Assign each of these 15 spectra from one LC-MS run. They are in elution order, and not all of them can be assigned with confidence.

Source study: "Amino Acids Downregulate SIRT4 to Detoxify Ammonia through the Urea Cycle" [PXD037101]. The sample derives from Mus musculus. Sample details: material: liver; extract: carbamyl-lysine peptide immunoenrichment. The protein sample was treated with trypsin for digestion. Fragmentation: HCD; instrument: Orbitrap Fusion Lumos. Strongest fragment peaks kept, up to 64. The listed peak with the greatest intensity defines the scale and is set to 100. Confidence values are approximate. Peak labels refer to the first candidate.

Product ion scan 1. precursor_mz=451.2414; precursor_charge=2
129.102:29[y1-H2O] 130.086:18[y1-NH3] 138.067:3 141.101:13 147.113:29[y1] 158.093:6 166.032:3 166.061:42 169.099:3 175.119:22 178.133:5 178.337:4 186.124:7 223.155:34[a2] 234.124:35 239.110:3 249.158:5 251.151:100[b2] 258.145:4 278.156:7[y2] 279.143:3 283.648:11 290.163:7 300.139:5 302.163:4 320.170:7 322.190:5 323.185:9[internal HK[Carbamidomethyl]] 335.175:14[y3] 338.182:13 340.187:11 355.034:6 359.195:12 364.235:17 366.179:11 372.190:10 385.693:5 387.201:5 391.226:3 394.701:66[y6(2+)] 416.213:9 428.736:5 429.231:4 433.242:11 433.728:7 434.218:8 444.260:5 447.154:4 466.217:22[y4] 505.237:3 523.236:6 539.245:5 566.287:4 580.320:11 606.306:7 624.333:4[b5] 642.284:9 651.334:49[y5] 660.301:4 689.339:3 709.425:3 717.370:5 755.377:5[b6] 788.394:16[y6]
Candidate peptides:
  LHK[Carbamidomethyl]MGMK (0.75)

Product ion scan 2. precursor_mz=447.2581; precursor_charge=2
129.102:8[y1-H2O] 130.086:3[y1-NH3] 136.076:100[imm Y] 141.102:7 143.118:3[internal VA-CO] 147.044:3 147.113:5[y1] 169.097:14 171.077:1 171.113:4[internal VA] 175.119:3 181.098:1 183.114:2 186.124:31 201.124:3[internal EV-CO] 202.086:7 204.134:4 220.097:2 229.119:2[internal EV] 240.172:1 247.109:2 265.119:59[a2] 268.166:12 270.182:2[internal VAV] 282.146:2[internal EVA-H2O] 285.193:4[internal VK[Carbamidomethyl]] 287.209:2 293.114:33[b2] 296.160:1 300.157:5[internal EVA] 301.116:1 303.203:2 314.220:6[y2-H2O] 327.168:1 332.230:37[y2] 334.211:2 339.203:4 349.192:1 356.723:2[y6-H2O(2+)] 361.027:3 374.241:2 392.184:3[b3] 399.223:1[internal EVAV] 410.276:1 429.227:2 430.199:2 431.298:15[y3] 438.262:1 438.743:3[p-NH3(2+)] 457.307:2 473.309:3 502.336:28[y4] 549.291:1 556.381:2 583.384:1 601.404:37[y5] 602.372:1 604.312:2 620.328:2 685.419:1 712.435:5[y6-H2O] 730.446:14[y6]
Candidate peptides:
  YEVAVK[Carbamidomethyl]K (0.75)

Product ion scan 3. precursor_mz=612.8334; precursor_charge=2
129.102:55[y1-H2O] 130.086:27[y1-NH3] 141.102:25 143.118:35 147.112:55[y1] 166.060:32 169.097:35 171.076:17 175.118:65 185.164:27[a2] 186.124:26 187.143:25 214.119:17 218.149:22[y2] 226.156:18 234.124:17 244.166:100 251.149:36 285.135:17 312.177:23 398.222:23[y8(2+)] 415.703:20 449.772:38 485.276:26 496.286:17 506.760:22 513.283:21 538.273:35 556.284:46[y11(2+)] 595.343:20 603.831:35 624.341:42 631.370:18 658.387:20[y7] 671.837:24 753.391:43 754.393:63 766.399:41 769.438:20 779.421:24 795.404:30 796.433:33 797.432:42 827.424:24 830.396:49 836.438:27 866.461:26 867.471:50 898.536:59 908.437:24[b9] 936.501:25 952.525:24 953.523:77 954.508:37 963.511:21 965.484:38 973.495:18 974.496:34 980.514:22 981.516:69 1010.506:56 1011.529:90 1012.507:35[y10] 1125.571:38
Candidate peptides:
  IVGC[Carbamidomethyl]HAVNGVAK (0.85)
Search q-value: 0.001; Source protein: Glycogen phosphorylase, liver form (Pygl, Q9ET01); Cleavage: one end was not made by the enzyme

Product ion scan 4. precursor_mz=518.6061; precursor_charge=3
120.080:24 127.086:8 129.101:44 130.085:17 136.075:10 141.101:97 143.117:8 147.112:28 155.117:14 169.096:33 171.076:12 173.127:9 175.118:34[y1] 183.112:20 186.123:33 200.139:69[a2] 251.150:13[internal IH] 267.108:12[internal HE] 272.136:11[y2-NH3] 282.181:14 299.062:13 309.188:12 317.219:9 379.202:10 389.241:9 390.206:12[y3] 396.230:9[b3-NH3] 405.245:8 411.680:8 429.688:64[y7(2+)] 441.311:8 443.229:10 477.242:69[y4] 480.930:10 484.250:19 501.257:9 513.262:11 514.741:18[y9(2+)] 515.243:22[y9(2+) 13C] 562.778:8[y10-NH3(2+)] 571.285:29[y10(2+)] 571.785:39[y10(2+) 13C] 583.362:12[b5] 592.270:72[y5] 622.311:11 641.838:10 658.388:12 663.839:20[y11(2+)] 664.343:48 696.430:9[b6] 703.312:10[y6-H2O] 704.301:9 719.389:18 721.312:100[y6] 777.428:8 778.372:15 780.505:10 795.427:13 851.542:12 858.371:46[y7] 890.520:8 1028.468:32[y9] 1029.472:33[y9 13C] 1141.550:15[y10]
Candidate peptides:
  NLK[Carbamidomethyl]LGIHEDSTNR (0.90)
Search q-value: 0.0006; Source protein: Heat shock protein HSP 90-beta (Hsp90ab1, P11499)

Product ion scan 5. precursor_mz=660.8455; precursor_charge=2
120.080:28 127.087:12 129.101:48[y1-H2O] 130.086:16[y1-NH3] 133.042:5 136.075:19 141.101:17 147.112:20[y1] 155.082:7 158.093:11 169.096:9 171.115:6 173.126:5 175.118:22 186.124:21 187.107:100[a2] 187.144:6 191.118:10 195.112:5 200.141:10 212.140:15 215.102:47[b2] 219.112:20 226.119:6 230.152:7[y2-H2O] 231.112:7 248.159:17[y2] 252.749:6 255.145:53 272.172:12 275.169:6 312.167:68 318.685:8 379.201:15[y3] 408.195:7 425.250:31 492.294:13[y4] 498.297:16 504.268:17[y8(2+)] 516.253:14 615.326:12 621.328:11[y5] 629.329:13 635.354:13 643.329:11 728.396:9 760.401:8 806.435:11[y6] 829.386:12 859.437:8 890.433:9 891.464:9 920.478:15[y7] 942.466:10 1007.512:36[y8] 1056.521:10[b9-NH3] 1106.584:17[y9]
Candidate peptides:
  DVVSNK[Carbamidomethyl]ELMTK (0.75)

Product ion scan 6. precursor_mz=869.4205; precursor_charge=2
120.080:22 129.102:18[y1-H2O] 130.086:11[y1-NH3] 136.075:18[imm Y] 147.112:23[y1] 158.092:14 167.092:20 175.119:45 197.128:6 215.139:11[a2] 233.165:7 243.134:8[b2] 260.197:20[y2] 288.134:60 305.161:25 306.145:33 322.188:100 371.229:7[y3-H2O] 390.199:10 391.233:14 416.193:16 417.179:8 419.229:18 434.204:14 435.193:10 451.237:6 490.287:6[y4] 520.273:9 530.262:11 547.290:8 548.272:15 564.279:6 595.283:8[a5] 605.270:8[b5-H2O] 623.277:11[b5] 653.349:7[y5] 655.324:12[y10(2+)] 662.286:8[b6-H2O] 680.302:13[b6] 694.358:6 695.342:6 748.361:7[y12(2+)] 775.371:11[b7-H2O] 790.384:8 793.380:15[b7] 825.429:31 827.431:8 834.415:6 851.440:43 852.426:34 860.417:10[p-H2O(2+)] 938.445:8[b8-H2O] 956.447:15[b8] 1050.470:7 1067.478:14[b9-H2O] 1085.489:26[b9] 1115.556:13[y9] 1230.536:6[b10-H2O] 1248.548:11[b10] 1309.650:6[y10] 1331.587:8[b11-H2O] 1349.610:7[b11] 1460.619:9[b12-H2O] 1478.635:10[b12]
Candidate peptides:
  ELGEH[Carbamidomethyl]GLYEYTELK (0.75)

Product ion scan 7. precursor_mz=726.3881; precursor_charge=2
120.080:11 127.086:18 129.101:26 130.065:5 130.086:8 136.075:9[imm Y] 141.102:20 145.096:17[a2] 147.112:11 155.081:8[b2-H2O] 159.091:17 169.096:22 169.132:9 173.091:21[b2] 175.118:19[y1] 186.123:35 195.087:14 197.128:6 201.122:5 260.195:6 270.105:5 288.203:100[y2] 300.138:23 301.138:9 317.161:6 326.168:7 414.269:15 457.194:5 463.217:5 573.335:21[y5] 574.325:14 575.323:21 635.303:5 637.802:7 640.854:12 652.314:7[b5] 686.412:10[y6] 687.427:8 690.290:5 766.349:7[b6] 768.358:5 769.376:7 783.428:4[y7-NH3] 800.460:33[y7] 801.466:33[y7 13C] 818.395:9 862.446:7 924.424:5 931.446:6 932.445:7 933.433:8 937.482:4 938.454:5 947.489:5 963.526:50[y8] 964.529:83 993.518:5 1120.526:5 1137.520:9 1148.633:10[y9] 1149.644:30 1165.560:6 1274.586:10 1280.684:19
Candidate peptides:
  TAMK[Carbamidomethyl]YNLGLDLR (0.75)

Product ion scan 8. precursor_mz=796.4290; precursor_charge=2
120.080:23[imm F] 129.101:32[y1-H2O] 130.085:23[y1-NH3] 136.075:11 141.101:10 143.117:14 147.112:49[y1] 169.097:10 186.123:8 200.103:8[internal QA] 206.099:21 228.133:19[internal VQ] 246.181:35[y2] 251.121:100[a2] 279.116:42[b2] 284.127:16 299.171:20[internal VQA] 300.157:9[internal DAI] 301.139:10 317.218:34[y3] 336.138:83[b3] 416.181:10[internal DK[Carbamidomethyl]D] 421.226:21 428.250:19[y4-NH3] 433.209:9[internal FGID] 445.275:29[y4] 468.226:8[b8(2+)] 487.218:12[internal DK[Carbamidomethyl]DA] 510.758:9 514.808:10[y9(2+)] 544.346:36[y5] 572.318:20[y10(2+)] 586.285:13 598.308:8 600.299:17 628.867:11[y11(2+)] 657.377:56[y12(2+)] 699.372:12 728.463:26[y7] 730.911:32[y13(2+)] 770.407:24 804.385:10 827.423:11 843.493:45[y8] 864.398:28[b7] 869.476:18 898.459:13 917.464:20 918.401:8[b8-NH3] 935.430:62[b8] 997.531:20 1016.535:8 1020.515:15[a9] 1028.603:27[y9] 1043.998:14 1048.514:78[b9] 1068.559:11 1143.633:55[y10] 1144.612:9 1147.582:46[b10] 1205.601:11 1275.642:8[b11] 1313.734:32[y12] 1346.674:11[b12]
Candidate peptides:
  MFGIDK[Carbamidomethyl]DAIVQAVK (0.90)
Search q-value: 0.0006; Source protein: Transketolase (Tkt, P40142)

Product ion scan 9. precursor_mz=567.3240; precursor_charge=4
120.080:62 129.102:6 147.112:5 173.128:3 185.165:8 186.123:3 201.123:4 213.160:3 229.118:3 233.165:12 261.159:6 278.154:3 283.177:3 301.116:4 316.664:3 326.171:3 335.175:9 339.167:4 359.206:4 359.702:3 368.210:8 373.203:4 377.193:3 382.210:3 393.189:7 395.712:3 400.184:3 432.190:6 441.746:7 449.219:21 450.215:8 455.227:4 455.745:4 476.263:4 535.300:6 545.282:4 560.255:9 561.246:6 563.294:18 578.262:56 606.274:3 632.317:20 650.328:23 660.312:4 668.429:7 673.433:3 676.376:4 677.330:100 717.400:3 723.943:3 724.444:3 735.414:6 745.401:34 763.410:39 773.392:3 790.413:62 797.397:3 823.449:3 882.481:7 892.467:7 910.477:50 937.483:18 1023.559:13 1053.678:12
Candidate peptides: no reliable match

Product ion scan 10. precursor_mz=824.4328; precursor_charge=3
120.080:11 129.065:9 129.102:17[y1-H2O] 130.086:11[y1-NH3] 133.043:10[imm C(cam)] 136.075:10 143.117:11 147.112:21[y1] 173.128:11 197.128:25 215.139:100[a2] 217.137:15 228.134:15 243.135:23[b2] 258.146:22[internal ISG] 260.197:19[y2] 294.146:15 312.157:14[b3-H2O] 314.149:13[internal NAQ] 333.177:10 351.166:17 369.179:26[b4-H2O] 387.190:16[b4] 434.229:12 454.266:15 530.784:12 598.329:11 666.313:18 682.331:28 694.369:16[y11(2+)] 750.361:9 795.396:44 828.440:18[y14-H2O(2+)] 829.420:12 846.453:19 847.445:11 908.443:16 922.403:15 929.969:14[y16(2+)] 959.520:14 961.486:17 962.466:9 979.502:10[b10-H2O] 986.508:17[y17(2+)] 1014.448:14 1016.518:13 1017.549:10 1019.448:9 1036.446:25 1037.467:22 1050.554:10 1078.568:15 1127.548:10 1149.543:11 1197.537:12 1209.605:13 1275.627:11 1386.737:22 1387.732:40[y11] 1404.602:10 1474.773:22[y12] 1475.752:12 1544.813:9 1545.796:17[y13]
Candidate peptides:
  EISGIINAQASPK[Carboxymethyl]EEC[Carbamidomethyl]ALEIIK (0.35)

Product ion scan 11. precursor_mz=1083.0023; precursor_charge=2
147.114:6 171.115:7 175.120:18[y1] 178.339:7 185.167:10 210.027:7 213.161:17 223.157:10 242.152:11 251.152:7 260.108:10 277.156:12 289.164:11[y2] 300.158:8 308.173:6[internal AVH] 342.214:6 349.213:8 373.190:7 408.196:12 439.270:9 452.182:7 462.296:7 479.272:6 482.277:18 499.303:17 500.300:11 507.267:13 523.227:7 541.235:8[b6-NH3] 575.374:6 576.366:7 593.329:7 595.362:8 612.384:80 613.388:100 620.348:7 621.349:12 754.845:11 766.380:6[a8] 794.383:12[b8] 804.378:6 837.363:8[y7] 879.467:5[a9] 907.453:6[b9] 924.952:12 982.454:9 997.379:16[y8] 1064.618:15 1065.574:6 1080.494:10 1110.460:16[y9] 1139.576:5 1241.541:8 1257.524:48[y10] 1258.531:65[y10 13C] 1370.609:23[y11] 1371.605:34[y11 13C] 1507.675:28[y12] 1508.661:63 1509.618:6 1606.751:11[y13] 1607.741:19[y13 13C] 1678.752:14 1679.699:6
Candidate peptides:
  SNN[Deamidated]GLAVHIFLC[Carbamidomethyl]NSSMENR selected as M+1 (0.75)
  SN[Deamidated]NGLAVHIFLC[Carbamidomethyl]NSSMENR selected as M+1 (0.15)
Source protein: Homogentisate 1,2-dioxygenase (Hgd, O09173)

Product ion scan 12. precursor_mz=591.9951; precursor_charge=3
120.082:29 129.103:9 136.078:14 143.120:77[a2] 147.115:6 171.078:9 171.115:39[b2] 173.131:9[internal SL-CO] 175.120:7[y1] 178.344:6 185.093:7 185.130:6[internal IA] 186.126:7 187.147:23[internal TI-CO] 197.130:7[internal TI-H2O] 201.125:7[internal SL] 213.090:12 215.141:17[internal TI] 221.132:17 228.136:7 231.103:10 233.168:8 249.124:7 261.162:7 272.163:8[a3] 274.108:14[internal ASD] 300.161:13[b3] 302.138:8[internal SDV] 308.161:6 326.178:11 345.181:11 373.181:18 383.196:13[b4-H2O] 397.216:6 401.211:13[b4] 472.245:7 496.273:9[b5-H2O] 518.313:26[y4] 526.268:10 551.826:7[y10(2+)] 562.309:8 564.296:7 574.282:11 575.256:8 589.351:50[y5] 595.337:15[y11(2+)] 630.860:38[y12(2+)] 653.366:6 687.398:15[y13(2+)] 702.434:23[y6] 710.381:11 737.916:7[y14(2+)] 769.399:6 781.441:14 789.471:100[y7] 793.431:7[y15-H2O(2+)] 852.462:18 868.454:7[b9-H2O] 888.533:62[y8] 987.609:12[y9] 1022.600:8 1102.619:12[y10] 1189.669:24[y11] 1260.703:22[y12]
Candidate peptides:
  GLETIASDVVSLASK[Carbamidomethyl]AR (0.70)

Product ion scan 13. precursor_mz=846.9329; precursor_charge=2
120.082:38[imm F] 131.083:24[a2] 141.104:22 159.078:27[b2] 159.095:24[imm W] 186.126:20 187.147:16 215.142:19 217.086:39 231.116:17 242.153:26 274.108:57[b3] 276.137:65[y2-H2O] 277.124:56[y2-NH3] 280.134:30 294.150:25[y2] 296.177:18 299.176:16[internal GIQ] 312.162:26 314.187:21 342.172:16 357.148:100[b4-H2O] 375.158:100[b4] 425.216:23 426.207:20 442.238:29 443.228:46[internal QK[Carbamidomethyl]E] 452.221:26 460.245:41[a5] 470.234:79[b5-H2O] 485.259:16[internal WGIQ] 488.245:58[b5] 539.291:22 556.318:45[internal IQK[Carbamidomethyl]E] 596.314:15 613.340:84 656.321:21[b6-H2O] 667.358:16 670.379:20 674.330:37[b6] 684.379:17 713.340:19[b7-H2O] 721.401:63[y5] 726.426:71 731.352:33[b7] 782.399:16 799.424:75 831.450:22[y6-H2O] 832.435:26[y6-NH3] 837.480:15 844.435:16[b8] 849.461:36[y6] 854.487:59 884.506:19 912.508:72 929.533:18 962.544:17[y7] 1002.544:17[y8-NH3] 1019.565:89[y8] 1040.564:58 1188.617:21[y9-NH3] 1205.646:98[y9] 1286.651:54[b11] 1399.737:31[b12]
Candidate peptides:
  SADTLWGIQK[Carbamidomethyl]ELQF (0.75)

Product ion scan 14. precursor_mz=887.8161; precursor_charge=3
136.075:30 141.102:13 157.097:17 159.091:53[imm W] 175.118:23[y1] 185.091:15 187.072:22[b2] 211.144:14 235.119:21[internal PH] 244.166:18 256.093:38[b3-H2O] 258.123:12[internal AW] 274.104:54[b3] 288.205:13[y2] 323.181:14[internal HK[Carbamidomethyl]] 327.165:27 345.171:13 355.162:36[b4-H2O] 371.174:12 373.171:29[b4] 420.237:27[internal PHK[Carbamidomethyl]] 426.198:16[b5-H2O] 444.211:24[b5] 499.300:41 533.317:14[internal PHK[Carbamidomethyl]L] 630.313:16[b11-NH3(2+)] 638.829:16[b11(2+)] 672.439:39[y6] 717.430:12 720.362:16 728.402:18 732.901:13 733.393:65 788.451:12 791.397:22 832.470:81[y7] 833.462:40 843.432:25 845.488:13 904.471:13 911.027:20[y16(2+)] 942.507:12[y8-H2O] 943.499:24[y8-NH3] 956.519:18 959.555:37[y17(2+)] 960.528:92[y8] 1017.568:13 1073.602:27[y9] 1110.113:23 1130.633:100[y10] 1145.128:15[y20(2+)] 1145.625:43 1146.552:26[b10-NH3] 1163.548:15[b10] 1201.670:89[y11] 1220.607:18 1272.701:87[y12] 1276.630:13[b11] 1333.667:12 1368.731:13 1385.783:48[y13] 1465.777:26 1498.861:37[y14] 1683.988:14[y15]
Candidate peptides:
  ADSVAWNPHK[Carbamidomethyl]LLAAGLQC[Carbamidomethyl]SALLLR (0.85)
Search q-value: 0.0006; Source protein: Cysteine sulfinic acid decarboxylase (Csad, Q9DBE0)

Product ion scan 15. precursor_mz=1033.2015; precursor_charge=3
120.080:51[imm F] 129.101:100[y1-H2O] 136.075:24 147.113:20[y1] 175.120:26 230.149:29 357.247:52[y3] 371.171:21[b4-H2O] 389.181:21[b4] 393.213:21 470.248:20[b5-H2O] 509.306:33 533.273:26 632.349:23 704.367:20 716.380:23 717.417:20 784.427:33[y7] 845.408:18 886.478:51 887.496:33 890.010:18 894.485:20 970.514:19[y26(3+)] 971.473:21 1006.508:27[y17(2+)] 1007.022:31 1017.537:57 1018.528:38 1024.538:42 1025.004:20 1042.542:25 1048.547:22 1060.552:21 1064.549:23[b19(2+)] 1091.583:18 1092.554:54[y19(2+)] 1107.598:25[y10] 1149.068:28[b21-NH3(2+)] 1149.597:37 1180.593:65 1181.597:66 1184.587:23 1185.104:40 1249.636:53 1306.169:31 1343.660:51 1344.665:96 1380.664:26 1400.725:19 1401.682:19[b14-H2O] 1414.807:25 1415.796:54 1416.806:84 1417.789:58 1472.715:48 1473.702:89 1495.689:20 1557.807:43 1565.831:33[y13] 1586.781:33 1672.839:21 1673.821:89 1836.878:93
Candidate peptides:
  MGISVLEALGDGEFIK[Carbamidomethyl]C[Carbamidomethyl]LHSVGC[Carbamidomethyl]PLPLK (0.40)